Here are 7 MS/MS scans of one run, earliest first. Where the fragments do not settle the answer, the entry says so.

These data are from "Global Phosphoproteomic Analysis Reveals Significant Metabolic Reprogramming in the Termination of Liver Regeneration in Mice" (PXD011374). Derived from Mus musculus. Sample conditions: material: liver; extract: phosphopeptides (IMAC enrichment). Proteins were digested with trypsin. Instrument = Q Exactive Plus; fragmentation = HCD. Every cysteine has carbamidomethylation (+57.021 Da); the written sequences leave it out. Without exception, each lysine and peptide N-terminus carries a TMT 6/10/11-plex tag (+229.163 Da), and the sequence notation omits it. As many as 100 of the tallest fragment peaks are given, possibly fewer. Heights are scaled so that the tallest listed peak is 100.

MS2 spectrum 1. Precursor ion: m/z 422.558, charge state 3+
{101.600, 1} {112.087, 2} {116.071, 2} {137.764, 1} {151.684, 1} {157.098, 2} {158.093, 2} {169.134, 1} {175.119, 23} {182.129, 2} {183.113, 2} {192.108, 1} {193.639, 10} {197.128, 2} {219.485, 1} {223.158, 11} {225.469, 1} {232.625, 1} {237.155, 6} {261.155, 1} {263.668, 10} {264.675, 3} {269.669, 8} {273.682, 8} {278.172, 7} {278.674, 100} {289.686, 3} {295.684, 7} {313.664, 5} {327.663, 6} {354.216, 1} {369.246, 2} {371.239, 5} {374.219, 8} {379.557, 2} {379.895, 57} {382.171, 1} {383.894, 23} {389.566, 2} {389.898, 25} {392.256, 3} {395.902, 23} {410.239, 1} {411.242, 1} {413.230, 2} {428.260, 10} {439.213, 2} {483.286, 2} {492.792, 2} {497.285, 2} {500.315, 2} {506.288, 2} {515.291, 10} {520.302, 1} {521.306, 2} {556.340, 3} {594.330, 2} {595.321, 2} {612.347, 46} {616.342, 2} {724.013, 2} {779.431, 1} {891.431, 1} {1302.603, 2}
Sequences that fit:
  RST(+79.97)PSGPVR: 95%
PTMs: phosphorylation on T3
Chemical formula: C47[13C]4H90N16[15N]O18P
Calculated mass: 1264.6492 Da
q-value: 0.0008
Interpreted peaks:
175.12,y1
371.24,y3
428.26,y4
515.29,y5
612.35,y6
193.64,b1²⁺
237.16,b2²⁺
327.66,b3²⁺
158.09,y1-NH3
354.22,y3-NH3
411.24,y4-NH3
497.29,y5-H2O
594.33,y6-H2O
595.32,y6-NH3
556.34,b3-H3PO4
278.67,b3-H3PO4²⁺
439.21,b6-H2O²⁺
389.90,precursor-H3PO4³⁺
169.13,int PV-CO
197.13,int PV
112.09,imm. R-NH3

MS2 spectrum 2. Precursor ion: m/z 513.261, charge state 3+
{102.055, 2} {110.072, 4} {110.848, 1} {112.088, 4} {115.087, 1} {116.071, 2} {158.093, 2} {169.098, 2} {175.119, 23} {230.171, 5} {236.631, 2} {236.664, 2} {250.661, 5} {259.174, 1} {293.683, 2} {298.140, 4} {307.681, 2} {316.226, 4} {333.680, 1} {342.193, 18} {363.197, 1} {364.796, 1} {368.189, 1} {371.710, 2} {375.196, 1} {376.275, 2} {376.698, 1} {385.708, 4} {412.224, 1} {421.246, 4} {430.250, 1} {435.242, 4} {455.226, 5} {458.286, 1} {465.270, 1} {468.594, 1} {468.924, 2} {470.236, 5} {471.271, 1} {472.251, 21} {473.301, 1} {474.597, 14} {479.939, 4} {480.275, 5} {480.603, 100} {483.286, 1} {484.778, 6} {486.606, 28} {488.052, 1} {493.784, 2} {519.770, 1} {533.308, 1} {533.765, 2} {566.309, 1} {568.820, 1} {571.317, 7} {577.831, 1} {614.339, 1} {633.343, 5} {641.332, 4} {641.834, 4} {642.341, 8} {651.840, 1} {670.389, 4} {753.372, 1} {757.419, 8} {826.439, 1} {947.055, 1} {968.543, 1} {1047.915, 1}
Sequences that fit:
  NRNS(+79.97)SVVPAER: 99%
PTMs: phosphorylation on S4
Chemical formula: C57[13C]4H106N20[15N]O23P
Calculated mass: 1536.7613 Da
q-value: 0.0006
Interpreted peaks:
175.12,y1
375.20,y3
472.25,y4
236.63,y4²⁺
571.32,y5
670.39,y6
757.42,y7
250.66,b2²⁺
307.68,b3²⁺
533.77,b7²⁺
158.09,y1-NH3
455.23,y4-NH3
826.44,y8-H3PO4
483.29,b2-NH3
342.19,b4-H3PO4²⁺
385.71,b5-H3PO4²⁺
435.24,b6-H3PO4²⁺
968.54,b7-H3PO4
484.78,b7-H3PO4²⁺
533.31,b8-H3PO4²⁺
568.82,b9-H3PO4²⁺
633.34,b10-H3PO4²⁺
480.60,precursor-H3PO4³⁺
169.10,int PA
298.14,int PAE
102.06,imm. E
112.09,imm. R-NH3
230.17,cleaved tag

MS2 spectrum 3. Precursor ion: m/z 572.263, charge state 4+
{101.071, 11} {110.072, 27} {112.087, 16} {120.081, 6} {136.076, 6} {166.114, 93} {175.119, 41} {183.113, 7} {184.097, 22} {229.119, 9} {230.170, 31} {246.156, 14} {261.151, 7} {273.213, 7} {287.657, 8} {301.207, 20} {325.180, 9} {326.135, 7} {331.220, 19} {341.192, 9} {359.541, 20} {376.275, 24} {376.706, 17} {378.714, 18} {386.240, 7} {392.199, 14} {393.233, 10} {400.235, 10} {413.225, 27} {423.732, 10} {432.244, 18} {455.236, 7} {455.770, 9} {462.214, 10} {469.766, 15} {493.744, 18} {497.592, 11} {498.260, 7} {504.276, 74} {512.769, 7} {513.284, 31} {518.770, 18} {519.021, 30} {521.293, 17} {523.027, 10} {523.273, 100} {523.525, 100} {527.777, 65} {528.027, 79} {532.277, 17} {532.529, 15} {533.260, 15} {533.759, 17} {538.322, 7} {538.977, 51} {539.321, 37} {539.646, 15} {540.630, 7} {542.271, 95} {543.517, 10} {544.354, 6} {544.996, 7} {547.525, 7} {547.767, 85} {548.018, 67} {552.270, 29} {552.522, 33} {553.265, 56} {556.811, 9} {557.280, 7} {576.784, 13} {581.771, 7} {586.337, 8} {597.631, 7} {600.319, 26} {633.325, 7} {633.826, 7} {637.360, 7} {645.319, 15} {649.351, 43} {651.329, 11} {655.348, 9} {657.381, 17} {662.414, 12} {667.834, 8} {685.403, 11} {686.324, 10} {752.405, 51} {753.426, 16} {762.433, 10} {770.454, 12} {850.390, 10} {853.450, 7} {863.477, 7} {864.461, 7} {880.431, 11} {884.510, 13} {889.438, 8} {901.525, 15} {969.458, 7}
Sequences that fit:
  APSDRS(+79.97)LS(+79.97)PPWEQDRR: 99%
PTMs: phosphorylation on S6 and phosphorylation on S8
Chemical formula: C88[13C]4H147N28[15N]O35P2
Calculated mass: 2285.0194 Da
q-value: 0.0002
Interpreted peaks:
175.12,y1
331.22,y2
166.11,y2²⁺
287.66,y4²⁺
493.74,y7²⁺
542.27,y8²⁺
301.21,b1
600.32,b4
378.71,b5²⁺
462.21,b6²⁺
557.28,y4-NH3
686.32,y5-NH3
969.46,y7-NH3
533.26,y8-H2O²⁺
533.76,y8-NH3²⁺
576.78,y9-H3PO4²⁺
633.33,y10-H3PO4²⁺
413.23,b6-H3PO4²⁺
469.77,b7-H3PO4²⁺
553.27,b8-H3PO4²⁺
273.21,a1
547.77,precursor-H3PO4⁴⁺
101.07,imm. Q
112.09,imm. R-NH3
230.17,cleaved tag
548.02,precursor-H3PO4⁴⁺ iso1
633.83,y10-H3PO4²⁺ iso1

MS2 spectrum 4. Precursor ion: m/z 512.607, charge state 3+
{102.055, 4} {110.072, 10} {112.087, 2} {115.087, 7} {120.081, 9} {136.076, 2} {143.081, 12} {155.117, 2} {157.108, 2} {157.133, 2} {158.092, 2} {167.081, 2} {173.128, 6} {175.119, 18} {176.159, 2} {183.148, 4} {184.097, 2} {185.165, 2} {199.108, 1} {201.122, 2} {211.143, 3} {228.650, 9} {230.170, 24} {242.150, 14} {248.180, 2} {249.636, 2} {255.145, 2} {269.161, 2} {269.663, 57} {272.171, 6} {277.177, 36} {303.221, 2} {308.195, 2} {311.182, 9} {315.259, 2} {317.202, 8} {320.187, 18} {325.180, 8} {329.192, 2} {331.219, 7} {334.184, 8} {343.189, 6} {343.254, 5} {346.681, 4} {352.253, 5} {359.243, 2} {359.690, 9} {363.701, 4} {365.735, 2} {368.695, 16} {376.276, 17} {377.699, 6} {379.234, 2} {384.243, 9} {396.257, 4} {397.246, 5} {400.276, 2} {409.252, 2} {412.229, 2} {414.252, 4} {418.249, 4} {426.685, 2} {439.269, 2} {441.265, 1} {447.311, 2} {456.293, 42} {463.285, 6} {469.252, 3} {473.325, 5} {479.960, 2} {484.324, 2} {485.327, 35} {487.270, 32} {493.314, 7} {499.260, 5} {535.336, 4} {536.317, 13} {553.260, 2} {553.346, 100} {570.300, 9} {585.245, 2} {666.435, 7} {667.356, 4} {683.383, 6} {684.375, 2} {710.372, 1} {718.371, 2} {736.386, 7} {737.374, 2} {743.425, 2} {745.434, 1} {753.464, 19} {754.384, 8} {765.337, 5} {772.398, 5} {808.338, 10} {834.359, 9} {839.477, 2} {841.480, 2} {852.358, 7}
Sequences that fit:
  TSS(+79.97)PTSLPPLAR: 95%
PTMs: phosphorylation on S3
Chemical formula: C61[13C]4H112N16[15N]O23P
Calculated mass: 1534.7959 Da
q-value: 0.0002
Interpreted peaks:
175.12,y1
359.24,y3
456.29,y4
228.65,y4²⁺
553.35,y5
277.18,y5²⁺
666.44,y6
753.46,y7
331.22,b1
418.25,b2
585.25,b3
157.11,y1-H2O
158.09,y1-NH3
439.27,y4-NH3
536.32,y5-NH3
487.27,b3-H3PO4
765.34,b5-H2O
772.40,b6-H3PO4
303.22,a1
308.20,int LPP
379.23,int PPLA
112.09,imm. R-NH3
230.17,cleaved tag

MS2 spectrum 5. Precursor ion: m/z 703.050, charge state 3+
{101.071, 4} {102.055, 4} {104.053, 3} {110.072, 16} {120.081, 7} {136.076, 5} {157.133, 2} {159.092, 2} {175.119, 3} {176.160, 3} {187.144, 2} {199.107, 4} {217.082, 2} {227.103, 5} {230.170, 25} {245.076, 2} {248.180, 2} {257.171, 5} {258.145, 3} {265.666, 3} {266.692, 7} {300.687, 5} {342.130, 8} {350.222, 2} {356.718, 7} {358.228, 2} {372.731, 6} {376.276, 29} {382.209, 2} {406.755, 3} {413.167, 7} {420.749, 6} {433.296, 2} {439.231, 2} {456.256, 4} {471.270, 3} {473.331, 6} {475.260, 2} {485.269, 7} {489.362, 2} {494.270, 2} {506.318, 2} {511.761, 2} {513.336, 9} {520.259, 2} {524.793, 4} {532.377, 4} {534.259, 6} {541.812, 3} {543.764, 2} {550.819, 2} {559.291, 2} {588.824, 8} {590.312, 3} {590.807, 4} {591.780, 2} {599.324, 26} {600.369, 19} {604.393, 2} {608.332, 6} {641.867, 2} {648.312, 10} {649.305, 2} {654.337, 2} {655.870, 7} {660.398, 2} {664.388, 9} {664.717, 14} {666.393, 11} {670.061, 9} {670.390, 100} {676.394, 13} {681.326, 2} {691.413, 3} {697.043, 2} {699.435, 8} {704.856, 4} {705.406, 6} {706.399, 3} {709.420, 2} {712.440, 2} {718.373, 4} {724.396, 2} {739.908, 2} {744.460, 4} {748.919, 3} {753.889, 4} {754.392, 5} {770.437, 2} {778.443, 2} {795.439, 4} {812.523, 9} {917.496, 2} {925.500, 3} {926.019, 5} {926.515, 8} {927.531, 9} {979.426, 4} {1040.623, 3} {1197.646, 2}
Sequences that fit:
  SGRLS(+79.97)QELDLVSHK: 75%
  S(+79.97)GRLSQELDLVSHK: 20%
Interpreted peaks (best match):
376.28,y1
513.34,y2
257.17,y2²⁺
600.37,y3
300.69,y3²⁺
699.44,y4
350.22,y4²⁺
812.52,y5
1040.62,y7
265.67,b3²⁺
534.26,b7²⁺
590.81,b8²⁺
648.31,b9²⁺
704.86,b10²⁺
754.39,b11²⁺
712.44,b5-H3PO4
356.72,b5-H3PO4²⁺
420.75,b6-H3PO4²⁺
485.27,b7-H3PO4²⁺
541.81,b8-H3PO4²⁺
1197.65,b9-H3PO4
599.32,b9-H3PO4²⁺
655.87,b10-H3PO4²⁺
705.41,b11-H3PO4²⁺
748.92,b12-H3PO4²⁺
670.39,precursor-H3PO4³⁺
697.04,precursor-H2O³⁺
101.07,imm. Q
102.06,imm. E
110.07,imm. H
230.17,cleaved tag

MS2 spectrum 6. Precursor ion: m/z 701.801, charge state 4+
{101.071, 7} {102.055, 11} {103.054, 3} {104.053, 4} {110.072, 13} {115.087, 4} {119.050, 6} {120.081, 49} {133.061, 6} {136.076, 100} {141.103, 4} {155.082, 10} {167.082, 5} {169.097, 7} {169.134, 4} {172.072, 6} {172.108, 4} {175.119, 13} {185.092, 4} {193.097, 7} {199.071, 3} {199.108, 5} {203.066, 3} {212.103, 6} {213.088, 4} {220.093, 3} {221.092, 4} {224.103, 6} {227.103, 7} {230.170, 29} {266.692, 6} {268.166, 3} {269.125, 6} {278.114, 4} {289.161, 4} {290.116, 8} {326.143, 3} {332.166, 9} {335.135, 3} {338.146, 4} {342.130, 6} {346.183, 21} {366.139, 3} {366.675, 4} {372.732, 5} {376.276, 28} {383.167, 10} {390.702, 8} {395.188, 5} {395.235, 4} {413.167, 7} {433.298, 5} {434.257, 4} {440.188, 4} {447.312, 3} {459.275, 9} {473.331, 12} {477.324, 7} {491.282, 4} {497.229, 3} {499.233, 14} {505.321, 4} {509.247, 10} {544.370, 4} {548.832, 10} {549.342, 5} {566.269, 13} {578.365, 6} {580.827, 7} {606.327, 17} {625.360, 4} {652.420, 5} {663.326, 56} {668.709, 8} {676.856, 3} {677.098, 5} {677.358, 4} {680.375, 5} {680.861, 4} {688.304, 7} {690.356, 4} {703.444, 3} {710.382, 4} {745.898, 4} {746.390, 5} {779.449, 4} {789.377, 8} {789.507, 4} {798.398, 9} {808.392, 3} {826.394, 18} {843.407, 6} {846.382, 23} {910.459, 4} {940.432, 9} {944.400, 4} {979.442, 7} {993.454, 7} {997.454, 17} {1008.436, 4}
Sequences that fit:
  GFGDGYNGYGGGPGGGNFGGS(+79.97)PGYGGGR: 99%
PTMs: phosphorylation on S21
Chemical formula: C116[13C]4H164N34[15N]O42P
Calculated mass: 2803.1615 Da
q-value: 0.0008
Interpreted peaks:
175.12,y1
289.16,y3
346.18,y4
509.25,y5
566.27,y6
332.17,y7²⁺
434.26,b2
491.28,b3
663.33,b5
826.39,b6
940.43,b7
997.45,b8
366.68,y8-H3PO4²⁺
395.19,y9-H3PO4²⁺
846.38,y10-H3PO4
993.45,y11-H3PO4
497.23,y11-H3PO4²⁺
688.30,y16-H3PO4²⁺
808.39,b6-H2O
979.44,b8-H2O
798.40,a6
155.08,int GP
172.07,int NG
193.10,int GY-CO
212.10,int GGP
221.09,int GY
269.13,int GGGP
278.11,int YN
335.14,int GYN
383.17,int PGGGN
120.08,imm. F
136.08,imm. Y
230.17,cleaved tag

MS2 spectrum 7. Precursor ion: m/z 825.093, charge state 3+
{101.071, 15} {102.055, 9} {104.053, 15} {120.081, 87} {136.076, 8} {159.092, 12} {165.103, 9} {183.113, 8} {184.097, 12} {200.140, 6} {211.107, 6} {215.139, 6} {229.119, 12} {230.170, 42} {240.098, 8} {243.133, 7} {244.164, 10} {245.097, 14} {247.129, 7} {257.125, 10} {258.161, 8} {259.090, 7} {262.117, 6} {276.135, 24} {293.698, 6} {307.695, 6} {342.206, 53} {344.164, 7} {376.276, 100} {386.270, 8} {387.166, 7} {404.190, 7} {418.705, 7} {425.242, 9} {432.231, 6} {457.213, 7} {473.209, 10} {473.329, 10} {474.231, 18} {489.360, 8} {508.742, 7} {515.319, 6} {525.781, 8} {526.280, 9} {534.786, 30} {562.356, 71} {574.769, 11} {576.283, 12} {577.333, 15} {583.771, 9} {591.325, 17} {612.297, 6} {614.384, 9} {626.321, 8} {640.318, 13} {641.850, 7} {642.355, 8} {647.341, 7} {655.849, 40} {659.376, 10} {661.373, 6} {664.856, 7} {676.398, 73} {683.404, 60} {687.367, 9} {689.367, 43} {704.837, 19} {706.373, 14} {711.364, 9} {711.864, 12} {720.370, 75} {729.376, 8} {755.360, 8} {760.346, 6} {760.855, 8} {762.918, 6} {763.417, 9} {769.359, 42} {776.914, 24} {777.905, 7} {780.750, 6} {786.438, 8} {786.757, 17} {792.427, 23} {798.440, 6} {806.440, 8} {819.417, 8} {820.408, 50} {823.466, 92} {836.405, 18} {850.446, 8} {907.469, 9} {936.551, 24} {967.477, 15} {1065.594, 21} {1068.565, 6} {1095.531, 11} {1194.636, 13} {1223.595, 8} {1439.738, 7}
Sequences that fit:
  REVS(+79.97)PSSNLEEIFNWK: 99%
PTMs: phosphorylation on S4
Chemical formula: C102[13C]8H172N25[15N]2O35P
Calculated mass: 2472.2456 Da
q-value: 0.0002
Interpreted peaks:
376.28,y1
562.36,y2
676.40,y3
823.47,y4
936.55,y5
1065.59,y6
1194.64,y7
386.27,b1
515.32,b2
258.16,b2²⁺
614.38,b3
307.70,b3²⁺
583.77,b8²⁺
640.32,b9²⁺
704.84,b10²⁺
769.36,b11²⁺
659.38,y3-NH3
806.44,y4-NH3
683.40,b4-H3PO4
342.21,b4-H3PO4²⁺
474.23,b6-H2O²⁺
1068.57,b8-H3PO4
534.79,b8-H3PO4²⁺
574.77,b8-H2O²⁺
591.33,b9-H3PO4²⁺
655.85,b10-H3PO4²⁺
1439.74,b11-H3PO4
720.37,b11-H3PO4²⁺
760.35,b11-H2O²⁺
776.91,b12-H3PO4²⁺
850.45,b13-H3PO4²⁺
907.47,b14-H3PO4²⁺
792.43,precursor-H3PO4³⁺
819.42,precursor-NH3³⁺
211.11,int EV-H2O
215.14,int LE-CO
229.12,int EV
243.13,int LE
259.09,int EE
262.12,int FN
102.06,imm. E
120.08,imm. F
159.09,imm. W
230.17,cleaved tag
760.86,b11-H2O²⁺ iso1